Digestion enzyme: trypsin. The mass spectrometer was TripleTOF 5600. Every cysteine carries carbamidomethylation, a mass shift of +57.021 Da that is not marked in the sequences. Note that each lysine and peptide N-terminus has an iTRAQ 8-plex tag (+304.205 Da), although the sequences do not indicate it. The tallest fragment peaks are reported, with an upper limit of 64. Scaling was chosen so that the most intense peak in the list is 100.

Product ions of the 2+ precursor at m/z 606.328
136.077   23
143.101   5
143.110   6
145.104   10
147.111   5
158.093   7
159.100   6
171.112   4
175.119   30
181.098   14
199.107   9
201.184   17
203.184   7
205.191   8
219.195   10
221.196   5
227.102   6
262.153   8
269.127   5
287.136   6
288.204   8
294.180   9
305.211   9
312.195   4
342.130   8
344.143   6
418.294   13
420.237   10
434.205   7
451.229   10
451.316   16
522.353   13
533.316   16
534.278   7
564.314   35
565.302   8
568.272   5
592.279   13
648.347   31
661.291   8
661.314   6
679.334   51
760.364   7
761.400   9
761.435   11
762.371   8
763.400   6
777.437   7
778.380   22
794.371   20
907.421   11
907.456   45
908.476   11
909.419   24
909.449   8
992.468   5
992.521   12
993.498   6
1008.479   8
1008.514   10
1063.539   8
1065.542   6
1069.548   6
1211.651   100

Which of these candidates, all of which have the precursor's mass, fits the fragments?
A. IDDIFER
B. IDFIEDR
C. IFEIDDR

IDDIFER (A).

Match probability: 95%
Peak assignments: 158.09 [y1-NH3] | 175.12 [y1] | 287.14 [y2-NH3] | 305.21 [whole tag] | 344.14 [DDI internal] | 418.29 [b1] | 434.21 [y3-NH3] | 451.23 [y3] | 533.32 [b2] | 564.31 [y4] | 648.35 [b3] | 679.33 [y5] | 761.44 [b4] | 794.37 [y6] | 1211.65 [p]